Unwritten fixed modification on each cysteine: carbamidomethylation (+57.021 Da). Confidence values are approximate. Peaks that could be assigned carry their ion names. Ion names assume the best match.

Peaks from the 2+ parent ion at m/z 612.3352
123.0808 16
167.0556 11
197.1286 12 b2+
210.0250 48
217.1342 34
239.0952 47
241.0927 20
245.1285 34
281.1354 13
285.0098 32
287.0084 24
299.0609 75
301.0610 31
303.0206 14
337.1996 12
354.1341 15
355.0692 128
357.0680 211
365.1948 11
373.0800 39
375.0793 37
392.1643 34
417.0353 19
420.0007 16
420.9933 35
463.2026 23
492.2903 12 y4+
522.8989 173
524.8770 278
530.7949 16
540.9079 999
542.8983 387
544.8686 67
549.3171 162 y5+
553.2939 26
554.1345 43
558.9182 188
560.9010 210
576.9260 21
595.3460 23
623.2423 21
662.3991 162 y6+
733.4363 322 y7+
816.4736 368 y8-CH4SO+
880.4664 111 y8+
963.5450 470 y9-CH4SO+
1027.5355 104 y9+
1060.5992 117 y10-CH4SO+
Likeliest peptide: VPFM[Oxidation]ALGLGFR
Probability: 0.99
Formula: C58H90N14O13S
Share of listed intensity explained: 35%
Taxon: Chlamydomonas reinhardtii
Precursor neutral mass: 1222.656 Da
Order not shown by the fragments: V1-P2, L8-R11

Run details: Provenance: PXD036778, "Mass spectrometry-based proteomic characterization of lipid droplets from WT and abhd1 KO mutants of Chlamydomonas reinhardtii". Organism: Chlamydomonas reinhardtii. The protein sample was treated with trypsin for digestion. Instrument | Q Exactive HF.